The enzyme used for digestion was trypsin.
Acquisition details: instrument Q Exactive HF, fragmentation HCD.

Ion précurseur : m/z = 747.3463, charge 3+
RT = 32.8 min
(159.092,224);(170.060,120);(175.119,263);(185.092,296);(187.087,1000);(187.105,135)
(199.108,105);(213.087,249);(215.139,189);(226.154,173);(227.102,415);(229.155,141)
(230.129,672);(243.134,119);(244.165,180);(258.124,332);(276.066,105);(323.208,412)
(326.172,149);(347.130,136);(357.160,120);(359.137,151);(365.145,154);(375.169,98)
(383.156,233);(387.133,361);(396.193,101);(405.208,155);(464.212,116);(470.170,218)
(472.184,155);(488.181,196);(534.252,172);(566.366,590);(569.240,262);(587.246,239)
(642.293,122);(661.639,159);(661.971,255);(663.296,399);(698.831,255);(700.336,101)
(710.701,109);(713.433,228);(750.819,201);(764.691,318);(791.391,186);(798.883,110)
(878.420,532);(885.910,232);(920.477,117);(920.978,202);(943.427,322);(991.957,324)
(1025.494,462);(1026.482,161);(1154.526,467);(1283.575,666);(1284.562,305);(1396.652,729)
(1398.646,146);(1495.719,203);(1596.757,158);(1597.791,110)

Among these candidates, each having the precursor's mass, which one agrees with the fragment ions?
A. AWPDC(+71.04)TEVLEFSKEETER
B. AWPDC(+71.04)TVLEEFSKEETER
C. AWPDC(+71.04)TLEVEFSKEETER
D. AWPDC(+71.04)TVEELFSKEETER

The answer is B.

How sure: 90%
Peaks accounted for:
159.092  W immonium
175.119  y(1)
185.092  internal PD-28
213.087  internal PD
215.139  internal LE-28
230.129  a(2)
243.134  internal LE
258.124  b(2)
357.160  internal C(+71.04)TV-18
375.169  internal C(+71.04)TV
387.133  internal PDC(+71.04)
396.193  y(6)^2+
405.208  y(3)
488.181  internal PDC(+71.04)T
534.252  y(4)
587.246  internal PDC(+71.04)TV
642.293  y(10)^2+
661.639  y(16)^3+
661.971  y(16)^3+ iso1
663.296  y(5)
698.831  y(11)^2+
700.336  internal PDC(+71.04)TVL
791.391  y(6)
798.883  y(13)^2+
878.420  y(7)
885.910  y(14)^2+
943.427  y(15)^2+
991.957  y(16)^2+
1025.494  y(8)
1154.526  y(9)
1283.575  y(10)
1396.652  y(11)
1495.719  y(12)
1596.757  y(13)